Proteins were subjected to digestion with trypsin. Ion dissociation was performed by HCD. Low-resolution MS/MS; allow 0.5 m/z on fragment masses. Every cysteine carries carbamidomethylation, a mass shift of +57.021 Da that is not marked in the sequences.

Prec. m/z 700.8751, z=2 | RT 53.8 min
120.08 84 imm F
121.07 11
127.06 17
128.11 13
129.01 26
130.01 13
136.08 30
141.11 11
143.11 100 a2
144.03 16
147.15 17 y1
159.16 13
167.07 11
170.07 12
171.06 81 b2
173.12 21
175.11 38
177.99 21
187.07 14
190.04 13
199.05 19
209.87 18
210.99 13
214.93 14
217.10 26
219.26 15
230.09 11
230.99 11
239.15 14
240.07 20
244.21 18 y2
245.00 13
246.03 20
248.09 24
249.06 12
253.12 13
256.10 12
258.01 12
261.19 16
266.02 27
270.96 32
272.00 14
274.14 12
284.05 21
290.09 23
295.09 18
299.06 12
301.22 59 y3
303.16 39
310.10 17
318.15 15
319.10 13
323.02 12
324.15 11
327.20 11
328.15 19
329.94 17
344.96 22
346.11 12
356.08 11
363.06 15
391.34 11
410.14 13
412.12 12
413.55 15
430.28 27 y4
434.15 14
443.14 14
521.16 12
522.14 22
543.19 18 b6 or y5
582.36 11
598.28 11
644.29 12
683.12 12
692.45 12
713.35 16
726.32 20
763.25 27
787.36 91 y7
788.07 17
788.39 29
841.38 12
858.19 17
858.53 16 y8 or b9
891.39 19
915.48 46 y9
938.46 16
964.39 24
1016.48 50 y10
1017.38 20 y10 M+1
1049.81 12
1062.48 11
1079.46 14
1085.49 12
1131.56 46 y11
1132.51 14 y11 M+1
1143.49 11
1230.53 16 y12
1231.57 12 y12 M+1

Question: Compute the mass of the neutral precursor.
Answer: The neutral mass is 1399.736 Da, from (m/z − 1.00728) × 2.

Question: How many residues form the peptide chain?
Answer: 14 amino acid residues.

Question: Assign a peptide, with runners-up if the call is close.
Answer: AVVDTGAPFIEGPK, very high

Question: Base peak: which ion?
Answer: The m/z 143.11 peak is a2, meaning the first 2 residues (AV), charge 1+, minus CO.

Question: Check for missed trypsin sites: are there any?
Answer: Zero.